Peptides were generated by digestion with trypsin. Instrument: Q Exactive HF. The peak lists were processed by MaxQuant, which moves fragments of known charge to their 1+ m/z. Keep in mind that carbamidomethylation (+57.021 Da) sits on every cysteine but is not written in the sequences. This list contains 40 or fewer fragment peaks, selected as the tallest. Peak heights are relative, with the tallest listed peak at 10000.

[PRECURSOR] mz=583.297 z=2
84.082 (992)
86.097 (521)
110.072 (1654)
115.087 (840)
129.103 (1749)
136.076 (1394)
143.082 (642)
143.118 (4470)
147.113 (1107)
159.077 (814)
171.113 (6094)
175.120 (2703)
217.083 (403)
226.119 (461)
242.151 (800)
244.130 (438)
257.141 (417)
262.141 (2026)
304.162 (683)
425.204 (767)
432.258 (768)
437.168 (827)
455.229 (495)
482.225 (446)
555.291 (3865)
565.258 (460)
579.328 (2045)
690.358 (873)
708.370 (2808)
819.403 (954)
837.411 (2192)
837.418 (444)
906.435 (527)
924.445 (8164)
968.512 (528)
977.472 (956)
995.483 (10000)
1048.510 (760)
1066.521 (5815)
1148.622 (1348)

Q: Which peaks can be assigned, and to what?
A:
y(1) +R	175.120
y(2) +E	304.162
y(3) +K	432.258
y(4) +F	579.328
y(5) +E	708.370
y(6) +E	837.411
y(7) +S	924.445
y(8) +A	995.483
y(9) +A	1066.521
b(2) +VA	171.113
b(3) +A	242.151
y(5)-H2O	690.358
y(6)-H2O	819.403
y(7)-H2O	906.435
y(8)-H2O	977.472
y(9)-H2O	1048.510
a(2)	143.118
internal AA-CO	115.087
internal AA	143.082
internal AS	159.077
internal SE	217.083
Imm-K-NH3	84.082

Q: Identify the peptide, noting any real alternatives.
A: VAASEEFKER, probability 0.99